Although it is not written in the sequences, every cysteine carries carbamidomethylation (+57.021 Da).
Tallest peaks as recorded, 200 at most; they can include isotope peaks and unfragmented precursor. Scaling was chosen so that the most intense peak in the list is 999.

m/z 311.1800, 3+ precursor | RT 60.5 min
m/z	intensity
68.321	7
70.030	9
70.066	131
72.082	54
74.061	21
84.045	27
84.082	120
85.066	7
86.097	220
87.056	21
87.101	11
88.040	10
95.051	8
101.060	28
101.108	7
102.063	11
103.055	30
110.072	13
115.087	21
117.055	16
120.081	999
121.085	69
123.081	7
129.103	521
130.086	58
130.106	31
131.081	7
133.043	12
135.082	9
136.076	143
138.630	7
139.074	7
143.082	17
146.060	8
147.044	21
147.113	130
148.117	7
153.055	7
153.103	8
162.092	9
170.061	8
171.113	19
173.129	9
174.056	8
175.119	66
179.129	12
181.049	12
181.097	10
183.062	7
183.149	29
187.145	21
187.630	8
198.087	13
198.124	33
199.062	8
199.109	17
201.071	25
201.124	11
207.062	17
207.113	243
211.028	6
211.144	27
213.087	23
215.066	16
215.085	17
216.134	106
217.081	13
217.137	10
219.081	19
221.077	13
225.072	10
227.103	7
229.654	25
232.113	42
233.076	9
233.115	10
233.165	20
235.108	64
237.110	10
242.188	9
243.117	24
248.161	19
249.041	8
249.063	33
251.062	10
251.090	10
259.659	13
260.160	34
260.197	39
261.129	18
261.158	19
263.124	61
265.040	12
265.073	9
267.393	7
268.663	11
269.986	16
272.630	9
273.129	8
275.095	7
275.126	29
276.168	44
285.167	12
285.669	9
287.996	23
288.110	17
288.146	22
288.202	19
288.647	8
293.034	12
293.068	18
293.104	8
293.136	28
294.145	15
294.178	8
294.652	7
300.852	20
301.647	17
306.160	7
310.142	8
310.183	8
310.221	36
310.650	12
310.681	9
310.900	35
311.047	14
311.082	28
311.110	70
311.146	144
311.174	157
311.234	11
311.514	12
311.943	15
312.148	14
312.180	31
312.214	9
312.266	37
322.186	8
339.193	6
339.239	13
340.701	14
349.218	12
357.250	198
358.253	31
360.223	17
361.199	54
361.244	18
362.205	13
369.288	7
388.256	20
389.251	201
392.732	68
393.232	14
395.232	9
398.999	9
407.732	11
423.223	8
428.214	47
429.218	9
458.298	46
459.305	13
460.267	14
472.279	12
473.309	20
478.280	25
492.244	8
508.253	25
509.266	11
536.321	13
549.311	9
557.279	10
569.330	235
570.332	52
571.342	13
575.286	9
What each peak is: 70.066 = imm(P); 74.061 = y1(2+); 84.082 = imm(K-NH3); 86.097 = imm(L/I); 87.101 = imm(L/I)+i; 88.040 = imm(D); 101.108 = imm(K); 120.081 = imm(F); 121.085 = imm(F)+i; 129.103 = y1-H2O; 130.086 = y1-NH3; 130.106 = y1-H2O+i; 147.113 = y1; 148.117 = y1+i; 179.129 = y3(2+); 183.149 = int. PL-CO; 198.124 = int. SK-H2O; 207.113 = a2; 211.144 = int. PL; 213.087 = int. PD; 216.134 = int. SK; 217.137 = int. SK+i; 235.108 = b2; 242.188 = y2-H2O; 260.197 = y2; 285.167 = y5(2+); 288.146 = b5(2+); 288.647 = b5(2+)+i; 310.142 = int. PDP; 339.239 = y3-H2O; 340.701 = y6-NH3(2+); 349.218 = y6(2+); 357.250 = y3; 358.253 = y3+i; 392.732 = y7(2+); 393.232 = y7(2+)+i; 423.223 = int. PDPL; 428.214 = int. SKPD; 429.218 = int. SKPD+i; 472.279 = y4; 557.279 = b5-H2O; 569.330 = y5; 570.332 = y5+i; 575.286 = b5
Candidate: FSKPDPLK
Conf.: confident, 99%
Alternatives: nothing close
Modified residues: none | Formula: C44H70N10O12 | Mass error: +0.8 ppm | Intensity explained: 57% | Species: Saccharomyces cerevisiae | Precursor neutral mass: 930.518 Da

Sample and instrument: Sample source (organism): Saccharomyces cerevisiae. FLAG-tagged Xrn1 interactome affinity purified from yeast, separated by SDS-PAGE, in-gel trypsin digestion, LC-MS/MS on Q Exactive. Conditions of this sample: treatment: anti-FLAG pull-down (bait Xrn1-FLAG); extract: SDS-PAGE in-gel tryptic digest. Enzyme used for proteolysis: trypsin. Spectra from Q Exactive, fragmentation method HCD.